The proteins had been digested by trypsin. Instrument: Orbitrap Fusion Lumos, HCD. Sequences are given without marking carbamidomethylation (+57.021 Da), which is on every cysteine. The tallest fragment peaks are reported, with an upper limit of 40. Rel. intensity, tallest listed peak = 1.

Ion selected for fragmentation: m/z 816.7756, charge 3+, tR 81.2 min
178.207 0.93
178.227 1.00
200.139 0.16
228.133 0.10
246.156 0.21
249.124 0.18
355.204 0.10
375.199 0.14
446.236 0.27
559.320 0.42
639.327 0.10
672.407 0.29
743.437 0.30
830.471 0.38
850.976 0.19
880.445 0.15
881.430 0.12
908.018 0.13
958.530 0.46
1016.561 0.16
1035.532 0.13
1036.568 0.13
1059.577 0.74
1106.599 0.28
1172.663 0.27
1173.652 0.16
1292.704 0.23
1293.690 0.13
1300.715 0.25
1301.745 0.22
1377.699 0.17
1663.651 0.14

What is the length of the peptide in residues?
Peptide length = 22 residues.

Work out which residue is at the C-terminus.
Residue: arginine (R).

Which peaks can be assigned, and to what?
246.156 y2
249.124 int(FT)
375.199 y3
446.236 y4
559.320 y5
672.407 y6
743.437 y7
830.471 y8
850.976 y15^2+
880.445 b16-NH3^2+
958.530 y9
1059.577 y10
1172.663 y11
1300.715 y12

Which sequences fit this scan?
GIFTSEIGTK[+114.0429]QITQSALLAEAR 99%

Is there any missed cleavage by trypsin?
It has none.

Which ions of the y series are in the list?
y2, y3, y4, y5, y6, y7, y8, y9, y10, y11, y12 and y15.